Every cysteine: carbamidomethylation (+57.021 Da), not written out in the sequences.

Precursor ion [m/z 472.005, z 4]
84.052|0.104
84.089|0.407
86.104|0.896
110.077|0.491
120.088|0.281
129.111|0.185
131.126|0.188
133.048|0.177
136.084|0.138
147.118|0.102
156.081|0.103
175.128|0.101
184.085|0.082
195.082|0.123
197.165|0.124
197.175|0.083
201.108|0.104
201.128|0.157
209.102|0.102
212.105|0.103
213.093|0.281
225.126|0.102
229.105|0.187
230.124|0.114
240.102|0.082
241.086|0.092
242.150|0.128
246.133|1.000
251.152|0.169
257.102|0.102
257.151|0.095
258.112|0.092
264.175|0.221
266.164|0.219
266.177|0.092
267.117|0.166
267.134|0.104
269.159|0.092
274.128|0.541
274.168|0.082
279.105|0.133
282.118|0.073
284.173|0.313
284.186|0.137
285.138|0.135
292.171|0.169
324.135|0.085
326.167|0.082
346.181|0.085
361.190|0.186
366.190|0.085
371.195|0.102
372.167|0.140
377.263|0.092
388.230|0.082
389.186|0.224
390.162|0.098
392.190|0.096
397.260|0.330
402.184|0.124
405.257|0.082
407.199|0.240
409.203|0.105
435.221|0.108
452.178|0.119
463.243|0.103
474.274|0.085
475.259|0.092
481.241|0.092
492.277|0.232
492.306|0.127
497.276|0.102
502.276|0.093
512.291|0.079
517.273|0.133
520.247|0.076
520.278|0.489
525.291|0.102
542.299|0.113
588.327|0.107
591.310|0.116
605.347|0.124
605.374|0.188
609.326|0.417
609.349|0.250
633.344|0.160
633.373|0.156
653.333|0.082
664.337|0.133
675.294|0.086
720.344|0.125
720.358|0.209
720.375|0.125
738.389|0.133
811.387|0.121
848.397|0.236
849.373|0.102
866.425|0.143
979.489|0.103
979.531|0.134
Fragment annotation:
147.118 y1 +K
284.173 y2 +H
397.260 y3 +I
512.291 y4 +D
609.326 y5 +P
738.389 y6 +E
866.425 y7 +Q
979.531 y8 +L
292.171 b2 +KY
407.199 b3 +D
520.278 b4 +L
633.373 b5 +I
266.164 y2-H2O
591.310 y5-H2O
720.375 y6-H2O
361.190 y6-NH3^2+
274.168 b2-H2O
389.186 b3-H2O
390.162 b3-NH3
502.276 b4-H2O
264.175 a2
605.374 a5
371.195 internal LQE
392.190 internal YDL
402.184 internal CLQ
463.243 internal PDIH
Top hit: KYDLILCLQEPDIHK
Posterior probability: 0.99
Other possibilities: none close
Modifications: only the fixed ones
Elemental formula: C85H137N21O25S
Calculated mass: 1883.9815 Da
Explained intensity: 28%
Bonds covered: 12 of 14
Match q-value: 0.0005
Species: Helicobacter pylori
Observed mass: 1883.991 Da

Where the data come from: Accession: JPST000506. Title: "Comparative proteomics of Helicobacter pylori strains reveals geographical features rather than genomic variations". Sample conditions: organism: Helicobacter pylori. Protease for the digest: trypsin.